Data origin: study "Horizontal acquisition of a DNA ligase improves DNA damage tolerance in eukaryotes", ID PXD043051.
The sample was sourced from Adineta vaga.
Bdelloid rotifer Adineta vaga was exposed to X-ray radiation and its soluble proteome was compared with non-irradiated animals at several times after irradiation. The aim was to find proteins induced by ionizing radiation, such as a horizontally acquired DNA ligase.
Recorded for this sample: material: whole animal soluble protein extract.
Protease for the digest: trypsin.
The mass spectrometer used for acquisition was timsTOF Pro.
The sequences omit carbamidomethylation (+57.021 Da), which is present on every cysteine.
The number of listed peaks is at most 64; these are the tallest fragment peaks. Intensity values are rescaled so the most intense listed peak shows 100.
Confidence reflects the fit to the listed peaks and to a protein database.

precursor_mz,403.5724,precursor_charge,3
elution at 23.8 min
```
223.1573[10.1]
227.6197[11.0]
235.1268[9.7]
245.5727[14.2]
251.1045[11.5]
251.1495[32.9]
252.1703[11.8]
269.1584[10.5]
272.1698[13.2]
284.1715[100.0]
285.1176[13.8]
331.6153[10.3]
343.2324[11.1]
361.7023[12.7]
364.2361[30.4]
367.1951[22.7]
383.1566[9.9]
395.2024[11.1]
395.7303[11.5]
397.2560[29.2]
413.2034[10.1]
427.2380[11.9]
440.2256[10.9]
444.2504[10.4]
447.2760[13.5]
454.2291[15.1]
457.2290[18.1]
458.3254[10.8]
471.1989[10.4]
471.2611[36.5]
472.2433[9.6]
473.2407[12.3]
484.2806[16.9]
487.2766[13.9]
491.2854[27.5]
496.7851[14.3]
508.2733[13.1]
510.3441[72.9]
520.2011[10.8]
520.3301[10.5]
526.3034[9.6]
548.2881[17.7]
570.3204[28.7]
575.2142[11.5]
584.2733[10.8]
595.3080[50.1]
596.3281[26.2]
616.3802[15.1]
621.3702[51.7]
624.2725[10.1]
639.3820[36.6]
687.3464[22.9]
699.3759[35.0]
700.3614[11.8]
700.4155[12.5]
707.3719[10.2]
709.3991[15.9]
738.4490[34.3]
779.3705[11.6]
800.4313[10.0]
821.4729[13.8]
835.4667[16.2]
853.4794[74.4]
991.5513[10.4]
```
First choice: NIKDVELLHK [0.99]
Molecular formula: C54H93N15O16
Monoisotopic mass: 1207.6925 Da
Mass error: +2.4 ppm
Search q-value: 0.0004
Order not fixed by the main ion series: N1-I2, H9-K10
Ions assigned: 223.1573 LH-CO internal, 227.6197 b(4)-NH3^2, 251.1495 LH internal, 284.1715 y(2), 364.2361 LLH internal, 397.2560 y(3), 427.2380 y(7)^2, 454.2291 b(4)-NH3, 457.2290 DVEL internal, 471.2611 b(4), 472.2433 KDVE internal, 491.2854 y(8)^2, 510.3441 y(4), 570.3204 b(5), 621.3702 y(5)-H2O, 639.3820 y(5), 699.3759 b(6), 738.4490 y(6), 835.4667 y(7)-H2O, 853.4794 y(7)